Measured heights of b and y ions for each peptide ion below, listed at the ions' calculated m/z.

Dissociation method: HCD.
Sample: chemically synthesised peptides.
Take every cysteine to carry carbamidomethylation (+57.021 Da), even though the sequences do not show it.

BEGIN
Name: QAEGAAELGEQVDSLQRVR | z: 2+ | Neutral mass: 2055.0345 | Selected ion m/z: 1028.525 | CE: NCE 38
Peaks
(175.119 39) = y1+|(200.103 18) = b2+|(274.187 12) = y2+|(329.146 26) = b3+|(386.167 6) = b4+|(430.288 6) = y3+|(457.204 9) = b5+|(528.241 6) = b6+|
(550.812 14) = y9++|(558.347 3) = y4+|(615.333 3) = y10++|(643.844 7) = y11++|(657.284 7) = b7+|(671.431 3) = y5+|(700.386 32) = y12++|(758.463 100) = y6+|
(764.908 5) = y13++|(770.368 4) = b8+|(800.426 9) = y14++|(835.945 5) = y15++|(864.455 44) = y16++|(873.490 7) = y7+|(928.977 11) = y17++|(941.469 1) = b18++|
(964.495 8) = y18++|(972.559 2) = y8+|(1100.617 7) = y9+|(1286.681 8) = y11+|(1298.586 1) = b13+|(1399.765 6) = y12+|(1528.808 2) = y13+|(1599.845 2) = y14+
END

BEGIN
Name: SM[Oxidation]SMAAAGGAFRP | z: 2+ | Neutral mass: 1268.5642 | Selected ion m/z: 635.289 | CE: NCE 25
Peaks
(116.071 36) = y1+|(235.075 37) = b2+|(453.147 39) = b4+|(518.256 54) = y11++|(577.758 79) = b12++|(604.320 56) = y6+|(675.357 66) = y7+|(746.394 67) = y8+|
(817.432 100) = y9+|(1035.504 49) = y11+
END

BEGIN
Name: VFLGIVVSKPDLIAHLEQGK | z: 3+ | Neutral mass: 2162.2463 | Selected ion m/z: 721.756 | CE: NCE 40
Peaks
(147.113 37) = y1+|(204.134 20) = y2+|(247.144 100) = b2+|(332.193 17) = y3+|(356.193 8) = y6++|(360.228 7) = b3+|(417.250 23) = b4+|(461.235 25) = y4+|
(504.795 5) = y9++|(530.334 6) = b5+|(574.320 25) = y5+|(610.835 17) = y11++|(674.883 6) = y12++|(711.378 39) = y6+|(718.399 4) = y13++|(782.416 34) = y7+|
(817.467 6) = y15++|(895.500 10) = y8+|(1008.584 9) = y9+|(1220.663 44) = y11+|(1435.790 10) = y13+
END

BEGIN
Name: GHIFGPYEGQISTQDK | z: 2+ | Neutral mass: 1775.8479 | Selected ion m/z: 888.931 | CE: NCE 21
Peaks
(147.113 6) = y1+|(195.088 68) = b2+|(262.140 5) = y2+|(308.172 100) = b3+|(390.198 4) = y3+|(455.240 46) = b4+|(491.246 7) = y4+|(512.262 39) = b5+|
(578.278 19) = y5+|(609.314 2) = b6+|(661.815 4) = y12++|(691.362 13) = y6+|(735.349 2) = y13++|(772.378 4) = b7+|(791.891 18) = y14++|(815.878 4) = b15++|
(819.421 2) = y7+|(860.420 4) = y15++|(876.442 16) = y8+|(901.420 10) = b8+|(958.442 2) = b9+|(1005.485 5) = y9+|(1086.500 10) = b10+|(1168.548 2) = y10+|
(1199.584 11) = b11+|(1265.601 35) = y11+|(1286.616 4) = b12+|(1322.622 54) = y12+|(1469.691 55) = y13+|(1515.723 3) = b14+|(1582.775 19) = y14+|(1630.750 3) = b15+
END

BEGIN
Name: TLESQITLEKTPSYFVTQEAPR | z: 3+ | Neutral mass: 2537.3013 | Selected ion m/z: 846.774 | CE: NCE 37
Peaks
(175.119 23) = y1+|(215.139 87) = b2+|(272.172 28) = y2+|(343.209 38) = y3+|(344.182 18) = b3+|(472.251 15) = y4+|(559.272 10) = b5+|(600.310 15) = y5+|
(672.356 7) = b6+|(701.358 67) = y6+|(800.426 47) = y7+|(947.495 38) = y8+|(1110.558 11) = y9+|(1197.590 14) = y10+|(1294.643 100) = y11+|(1395.690 28) = y12+|
(1523.785 14) = y13+|(1652.828 10) = y14+
END

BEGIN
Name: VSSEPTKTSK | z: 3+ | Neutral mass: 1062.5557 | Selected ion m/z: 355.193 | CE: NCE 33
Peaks
(147.113 55) = y1+|(234.145 18) = y2+|(331.198 34) = y6++|(335.193 24) = y3+|(463.287 16) = y4+|(564.335 25) = y5+|(661.388 100) = y6+|(790.430 7) = y7+
END

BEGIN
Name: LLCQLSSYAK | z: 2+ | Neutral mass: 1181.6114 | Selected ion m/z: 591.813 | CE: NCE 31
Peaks
(147.113 45) = y1+|(218.150 14) = y2+|(227.175 37) = b2+|(381.213 7) = y3+|(387.206 7) = b3+|(468.245 14) = y4+|(478.729 59) = y8++|(535.271 19) = y9++|
(555.277 38) = y5+|(668.361 32) = y6+|(796.420 32) = y7+|(956.451 100) = y8+|(1069.535 13) = y9+
END

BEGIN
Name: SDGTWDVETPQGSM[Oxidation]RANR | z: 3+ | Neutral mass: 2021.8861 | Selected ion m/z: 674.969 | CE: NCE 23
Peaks
(203.066 12) = b2+|(260.088 7) = b3+|(361.135 23) = b4+|(404.198 2) = y7++|(516.754 19) = y9++|(547.215 8) = b5+|(567.278 24) = y10++|(631.799 65) = y11++|
(662.242 7) = b6+|(681.333 43) = y12++|(738.847 92) = y13++|(761.310 6) = b7+|(831.886 100) = y14++|(882.410 9) = y15++|(890.353 3) = b8+|(910.921 31) = y16++
END

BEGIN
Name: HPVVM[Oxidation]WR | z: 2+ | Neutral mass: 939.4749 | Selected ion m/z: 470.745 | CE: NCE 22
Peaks
(175.119 1) = y1+|(235.119 20) = b2+|(334.187 2) = b3+|(361.198 1) = y2+|(402.215 100) = y6++|(508.234 1) = y3+|(607.302 10) = y4+|(706.370 20) = y5+|
(766.370 1) = b6+|(803.423 58) = y6+
END

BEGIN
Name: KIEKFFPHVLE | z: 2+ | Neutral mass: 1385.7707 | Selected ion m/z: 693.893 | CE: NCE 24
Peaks
(148.060 4) = y1+|(242.186 4) = b2+|(261.145 10) = y2+|(360.213 4) = y3+|(371.229 6) = b3+|(497.272 4) = y4+|(499.324 5) = b4+|(508.782 1) = y8++|
(514.290 23) = b8++|(563.824 100) = b9++|(573.303 3) = y9++|(594.325 21) = y5+|(620.366 78) = b10++|(629.845 8) = y10++|(646.392 6) = b5+|(741.393 7) = y6+|
(793.461 14) = b6+|(888.461 5) = y7+|(890.513 2) = b7+|(1016.556 3) = y8+|(1027.572 7) = b8+|(1126.641 5) = b9+|(1145.599 8) = y9+|(1258.683 3) = y10+
END

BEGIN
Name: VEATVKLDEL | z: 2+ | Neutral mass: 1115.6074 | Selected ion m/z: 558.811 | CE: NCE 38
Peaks
(132.102 21) = y1+|(229.118 100) = b2+|(261.145 3) = y2+|(300.155 10) = b3+|(371.229 1) = b7++|(376.171 3) = y3+|(401.203 9) = b4+|(489.255 2) = y4+|
(500.271 2) = b5+|(617.350 49) = y5+|(628.366 19) = b6+|(716.419 13) = y6+|(741.451 2) = b7+|(817.467 10) = y7+|(856.477 3) = b8+|(888.504 14) = y8+|
(1017.546 4) = y9+
END

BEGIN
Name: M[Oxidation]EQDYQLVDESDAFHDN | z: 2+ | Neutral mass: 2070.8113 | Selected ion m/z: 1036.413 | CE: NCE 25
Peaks
(277.085 22) = b2+|(385.147 31) = y3+|(405.144 28) = b3+|(520.171 36) = b4+|(532.215 12) = y4+|(603.252 16) = y5+|(631.270 3) = y11++|(683.234 26) = b5+|
(718.279 12) = y6+|(805.311 26) = y7+|(811.293 28) = b6+|(898.374 9) = y15++|(912.873 1) = b15++|(924.377 30) = b7+|(934.354 20) = y8+|(962.895 1) = y16++|
(970.386 4) = b16++|(1023.445 23) = b8+|(1049.381 100) = y9+|(1138.472 5) = b9+|(1148.449 61) = y10+|(1261.533 45) = y11+|(1267.515 3) = b10+|(1354.547 2) = b11+|
(1389.592 19) = y12+|(1552.655 11) = y13+|(1667.682 8) = y14+|(1795.741 2) = y15+
END

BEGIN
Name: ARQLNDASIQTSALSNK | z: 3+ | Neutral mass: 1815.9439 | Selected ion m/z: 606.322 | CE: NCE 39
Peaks
(131.081 3) = y2++|(147.113 18) = y1+|(228.146 9) = b2+|(261.156 26) = y2+|(292.169 3) = b5++|(310.174 1) = y6++|(348.188 51) = y3+|(349.683 12) = b6++|
(356.204 12) = b3+|(385.201 3) = b7++|(428.717 4) = b8++|(461.272 26) = y4+|(469.288 15) = b4+|(532.309 18) = y5+|(583.331 19) = b5+|(599.812 1) = b11++|
(619.341 25) = y6+|(698.358 100) = b6+|(720.389 35) = y7+|(731.381 1) = y14++|(769.395 26) = b7+|(795.410 2) = y15++|(848.447 15) = y8+|(856.427 66) = b8+|
(961.531 2) = y9+|(969.511 10) = b9+|(1048.563 3) = y10+|(1097.570 3) = b10+
END

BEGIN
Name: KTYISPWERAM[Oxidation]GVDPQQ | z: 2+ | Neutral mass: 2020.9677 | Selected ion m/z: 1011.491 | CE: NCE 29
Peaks
(147.076 9) = y1+|(230.150 6) = b2+|(275.135 11) = y2+|(372.188 100) = y3+|(393.213 4) = b3+|(487.215 16) = y4+|(506.297 13) = b4+|(593.329 15) = b5+|
(768.387 2) = b13++|(825.901 26) = b14++|(874.427 4) = b15++|(938.457 16) = b16++|(1005.504 2) = b8+|(1017.478 4) = y9+|(1379.678 3) = b11+|(1429.653 10) = y12+|
(1516.685 6) = y13+|(1535.767 2) = b13+|(1650.794 5) = b14+
END